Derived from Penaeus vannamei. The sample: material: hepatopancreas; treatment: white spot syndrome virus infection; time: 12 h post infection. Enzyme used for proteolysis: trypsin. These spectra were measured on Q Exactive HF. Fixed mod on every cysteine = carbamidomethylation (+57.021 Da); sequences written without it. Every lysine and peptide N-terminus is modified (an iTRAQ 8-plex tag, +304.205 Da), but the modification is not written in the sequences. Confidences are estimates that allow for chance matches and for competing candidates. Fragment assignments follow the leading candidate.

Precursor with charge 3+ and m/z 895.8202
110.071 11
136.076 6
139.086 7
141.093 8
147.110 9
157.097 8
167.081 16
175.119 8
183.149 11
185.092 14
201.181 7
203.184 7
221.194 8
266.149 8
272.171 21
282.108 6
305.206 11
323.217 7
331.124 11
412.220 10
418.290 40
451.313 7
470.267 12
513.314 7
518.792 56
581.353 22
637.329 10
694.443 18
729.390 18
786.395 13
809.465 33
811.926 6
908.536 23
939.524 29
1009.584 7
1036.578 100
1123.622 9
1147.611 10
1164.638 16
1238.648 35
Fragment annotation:
| m/z | ion |
|---|---|
| 1036.578 | y9 |
| 518.792 | y9++ |
| 418.290 | b1 |
| 1238.648 | b8 |
| 809.465 | b4 |
| 939.524 | y8 |
| 908.536 | b5 |
| 581.353 | b2 |
| 272.171 | y2 |
| 729.390 | y6 |
| 694.443 | b3 |
| 1164.638 | y10 |
| 167.081 | PS-H2O internal |
| 185.092 | PS internal |
| 470.267 | y8++ |
| 331.124 | TND internal |
| 412.220 | PSVQ internal |
| 1147.611 | y10-NH3 |
| 1123.622 | b7 |
| 157.097 | PS-CO internal |
| 175.119 | y1 |
| 513.314 | y4 |
| 1009.584 | b6 |
| 136.076 | immonium Y |
Peptide call: LYIDVTNDPSVQPPISEQIPR [99%]
Formula: C113[13C]7H193N30[15N]O38
Monoisotopic mass: 2684.4328 Da
Bond coverage: 15 of 20
Protein: Putative cadherin-23-like (C7M84_004532, A0A3R7QF57)
Position in protein: 331-351
Protein's organism: Penaeus vannamei
Precursor neutral mass: 2684.439 Da
Termini: one end was not made by the enzyme
Order taken from the database: P9-V11, P14-I15, S16-E17, Q18-I19